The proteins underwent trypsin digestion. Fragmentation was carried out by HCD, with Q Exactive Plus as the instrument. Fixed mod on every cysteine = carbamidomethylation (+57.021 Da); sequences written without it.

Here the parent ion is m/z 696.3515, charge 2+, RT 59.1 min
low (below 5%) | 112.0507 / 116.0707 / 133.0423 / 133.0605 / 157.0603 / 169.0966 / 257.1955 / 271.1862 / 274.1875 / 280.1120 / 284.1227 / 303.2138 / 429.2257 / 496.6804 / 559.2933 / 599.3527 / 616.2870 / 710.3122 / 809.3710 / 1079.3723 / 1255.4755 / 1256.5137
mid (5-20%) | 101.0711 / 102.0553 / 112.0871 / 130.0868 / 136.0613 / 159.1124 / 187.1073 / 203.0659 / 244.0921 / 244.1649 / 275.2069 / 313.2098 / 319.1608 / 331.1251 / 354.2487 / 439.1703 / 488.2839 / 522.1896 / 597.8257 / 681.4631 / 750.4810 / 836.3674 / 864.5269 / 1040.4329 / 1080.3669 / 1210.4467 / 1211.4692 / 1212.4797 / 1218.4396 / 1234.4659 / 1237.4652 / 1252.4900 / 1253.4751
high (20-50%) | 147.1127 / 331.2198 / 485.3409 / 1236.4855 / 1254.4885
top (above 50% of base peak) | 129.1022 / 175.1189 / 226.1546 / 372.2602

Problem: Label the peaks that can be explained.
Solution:
  372.2602 y3
  129.1022 y1-H2O
  147.1127 y1
  485.3409 y4
  130.0868 y1-NH3
  681.4631 y6
  187.1073 b2
  275.2069 y2
  159.1124 a2
  864.5269 y8-H3PO4
  101.0711 Q immonium
  354.2487 y3-H2O
  750.4810 y7-H3PO4
  597.8257 y11-H3PO4++
  331.1251 internal SDQ
  710.3122 b7-H3PO4
  169.0966 b2-H2O
  257.1955 y2-H2O
  284.1227 b3-H2O
  809.3710 b8-H3PO4

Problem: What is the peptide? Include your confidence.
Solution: {"VSDQNS[+79.9663]PVLPKK": 0.99}

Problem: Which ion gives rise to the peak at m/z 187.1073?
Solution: Peak at m/z 187.1073, assigned b2: the first 2 residues (VS), charge 1+.

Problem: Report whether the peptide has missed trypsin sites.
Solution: Missed cleavages: 1; C-terminal to K11.

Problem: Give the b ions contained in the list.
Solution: b2.

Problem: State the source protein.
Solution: Ubiquitin carboxyl-terminal hydrolase 24 (USP24, Q9UPU5), residues 2042 to 2053.